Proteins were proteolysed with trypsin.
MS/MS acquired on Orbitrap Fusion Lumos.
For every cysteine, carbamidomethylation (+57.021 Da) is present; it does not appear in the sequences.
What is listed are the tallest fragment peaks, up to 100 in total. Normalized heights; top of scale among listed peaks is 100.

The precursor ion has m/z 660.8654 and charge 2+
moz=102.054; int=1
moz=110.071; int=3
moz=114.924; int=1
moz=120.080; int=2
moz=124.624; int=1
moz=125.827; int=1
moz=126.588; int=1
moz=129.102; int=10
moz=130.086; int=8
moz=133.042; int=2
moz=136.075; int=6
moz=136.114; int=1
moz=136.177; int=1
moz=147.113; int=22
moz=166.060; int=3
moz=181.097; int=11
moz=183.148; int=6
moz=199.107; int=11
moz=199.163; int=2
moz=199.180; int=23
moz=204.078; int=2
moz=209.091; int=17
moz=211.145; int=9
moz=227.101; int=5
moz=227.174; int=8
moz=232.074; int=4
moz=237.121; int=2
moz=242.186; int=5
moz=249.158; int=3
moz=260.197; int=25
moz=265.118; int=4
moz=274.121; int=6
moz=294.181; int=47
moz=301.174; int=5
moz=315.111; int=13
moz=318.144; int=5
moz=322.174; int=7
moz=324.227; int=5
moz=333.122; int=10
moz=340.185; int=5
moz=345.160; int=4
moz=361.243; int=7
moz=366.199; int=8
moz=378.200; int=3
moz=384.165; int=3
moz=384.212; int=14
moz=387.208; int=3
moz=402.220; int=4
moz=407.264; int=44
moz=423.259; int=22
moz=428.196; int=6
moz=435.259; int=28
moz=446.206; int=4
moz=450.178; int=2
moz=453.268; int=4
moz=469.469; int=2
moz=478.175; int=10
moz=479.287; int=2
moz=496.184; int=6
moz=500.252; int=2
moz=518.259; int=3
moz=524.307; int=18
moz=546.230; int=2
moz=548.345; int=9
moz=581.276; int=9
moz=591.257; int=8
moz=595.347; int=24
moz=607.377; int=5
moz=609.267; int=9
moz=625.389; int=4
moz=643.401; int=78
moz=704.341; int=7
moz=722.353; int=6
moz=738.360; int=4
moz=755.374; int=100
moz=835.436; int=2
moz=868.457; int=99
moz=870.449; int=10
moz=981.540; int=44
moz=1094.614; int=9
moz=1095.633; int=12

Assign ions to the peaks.
y1+ = 147.113, y2+ = 260.197, y3+ = 423.259, y4+ = 524.307, y5+ = 595.347, y6+ = 755.374, y7+ = 868.457, y8+ = 981.540, y9+ = 1094.614, b2+ = 227.101, b3+ = 340.185, b4+ = 453.268, y1-H2O+ = 129.102, y1-NH3+ = 130.086, y2-H2O+ = 242.186, b2-H2O+ = 209.091, b3-H2O+ = 322.174, b4-H2O+ = 435.259, b5-H2O+ = 548.345, a1+ = 102.054, a2+ = 199.107, internal PL-CO = 183.148, internal LL-CO = 199.180, internal CA-CO = 204.078, internal PL = 211.145, internal LL = 227.174, internal CA = 232.074, internal TY-CO = 237.121, internal TY = 265.118, internal LC = 274.121, internal CAT-H2O = 315.111, internal PLL = 324.227, internal CAT = 333.122, internal LCA = 345.160, internal TYL = 378.200, internal LCAT = 446.206, internal CATY = 496.184, C(cam) immonium = 133.042, Y immonium = 136.075

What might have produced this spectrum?
EPLLLCATYLK (0.99)